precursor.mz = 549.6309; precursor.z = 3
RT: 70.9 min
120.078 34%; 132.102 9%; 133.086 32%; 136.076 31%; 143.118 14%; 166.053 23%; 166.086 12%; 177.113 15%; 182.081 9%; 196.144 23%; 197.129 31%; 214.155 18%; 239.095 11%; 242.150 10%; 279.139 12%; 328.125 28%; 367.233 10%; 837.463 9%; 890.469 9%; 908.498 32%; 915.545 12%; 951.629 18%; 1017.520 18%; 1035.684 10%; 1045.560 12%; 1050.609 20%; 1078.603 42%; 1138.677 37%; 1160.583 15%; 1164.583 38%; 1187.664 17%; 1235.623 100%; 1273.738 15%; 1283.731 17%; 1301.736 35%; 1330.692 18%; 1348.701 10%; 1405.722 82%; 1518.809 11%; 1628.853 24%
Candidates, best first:
1) QLGLAFLRGLSYHDG 99%
Theoretical neutral mass: 1645.8576 Da | Mass error: +8.0 ppm | Backbone bonds with an ion: 7 of 14 | Protein's organism: Homo sapiens | Measured neutral mass: 1645.871 Da | Residues the ladder does not order: L7-Y12, H13-G15
Peak annotations:
120.078 34% = n/a; 132.102 9% = n/a; 133.086 32% = n/a; 136.076 31% = imm. Y; 143.118 14% = n/a; 166.053 23% = n/a; 166.086 12% = n/a; 177.113 15% = n/a; 182.081 9% = n/a; 196.144 23% = n/a; 197.129 31% = n/a; 214.155 18% = a2; 239.095 11% = n/a; 242.150 10% = b2; 279.139 12% = n/a; 328.125 28% = y3; 367.233 10% = n/a; 837.463 9% = n/a; 890.469 9% = n/a; 908.498 32% = n/a; 915.545 12% = n/a; 951.629 18% = n/a; 1017.520 18% = y9; 1035.684 10% = n/a; 1045.560 12% = n/a; 1050.609 20% = n/a; 1078.603 42% = n/a; 1138.677 37% = b11-H2O; 1160.583 15% = n/a; 1164.583 38% = y10; 1187.664 17% = n/a; 1235.623 100% = y11; 1273.738 15% = n/a; 1283.731 17% = n/a; 1301.736 35% = b12-H2O; 1330.692 18% = y12-H2O; 1348.701 10% = y12; 1405.722 82% = y13; 1518.809 11% = y14; 1628.853 24% = n/a

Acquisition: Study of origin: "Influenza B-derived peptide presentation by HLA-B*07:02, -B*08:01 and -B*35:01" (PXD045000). The sample was obtained from Homo sapiens. Recorded for this sample: strain: C1R.B*35:01; material: B-lymphoblastoid cells; genotype: transfected with HLA-B*35:01; treatment: uninfected; extract: HLA class I peptides immunopurified with W6/32 antibody; fraction: pool 1. No protease was used to prepare these peptides. These spectra were measured on Q Exactive.